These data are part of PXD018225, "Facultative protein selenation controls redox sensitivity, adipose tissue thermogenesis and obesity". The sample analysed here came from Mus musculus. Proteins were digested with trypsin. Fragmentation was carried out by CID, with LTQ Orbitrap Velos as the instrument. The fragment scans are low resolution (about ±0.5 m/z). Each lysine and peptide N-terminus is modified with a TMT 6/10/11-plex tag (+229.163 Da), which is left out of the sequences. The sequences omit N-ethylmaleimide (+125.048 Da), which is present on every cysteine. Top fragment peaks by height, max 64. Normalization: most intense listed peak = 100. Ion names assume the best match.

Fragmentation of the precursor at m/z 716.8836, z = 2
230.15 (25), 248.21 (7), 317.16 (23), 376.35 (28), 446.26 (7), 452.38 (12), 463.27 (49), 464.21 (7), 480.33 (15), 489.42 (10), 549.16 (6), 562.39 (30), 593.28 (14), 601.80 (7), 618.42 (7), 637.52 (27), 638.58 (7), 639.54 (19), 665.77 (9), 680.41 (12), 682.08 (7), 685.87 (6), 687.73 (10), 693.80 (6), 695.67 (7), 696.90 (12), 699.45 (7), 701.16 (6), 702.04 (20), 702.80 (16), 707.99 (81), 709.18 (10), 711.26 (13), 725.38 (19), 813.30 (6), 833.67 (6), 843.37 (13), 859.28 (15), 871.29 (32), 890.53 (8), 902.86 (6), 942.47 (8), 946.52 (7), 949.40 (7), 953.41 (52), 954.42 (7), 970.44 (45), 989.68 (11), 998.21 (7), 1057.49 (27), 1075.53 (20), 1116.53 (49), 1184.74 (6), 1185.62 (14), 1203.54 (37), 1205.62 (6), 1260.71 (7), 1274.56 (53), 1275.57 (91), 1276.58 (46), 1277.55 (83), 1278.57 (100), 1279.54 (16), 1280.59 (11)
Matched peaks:
376.35: y1
463.27: y2
562.39: y3
725.38: y4
953.41: y5
1116.53: y6
317.16: b1
480.33: b2
871.29: b4
970.44: b5
1057.49: b6
446.26: y2-NH3
452.38: a2
680.41: a3
843.37: a4
942.47: a5
707.99: prec-H2O^2
464.21: y2+i
954.42: y5+i
Candidates, best first:
1. SYCYVSK - very high
Explained intensity: 39% | Bonds covered: 6 of 6 | Protein's organism: Mus musculus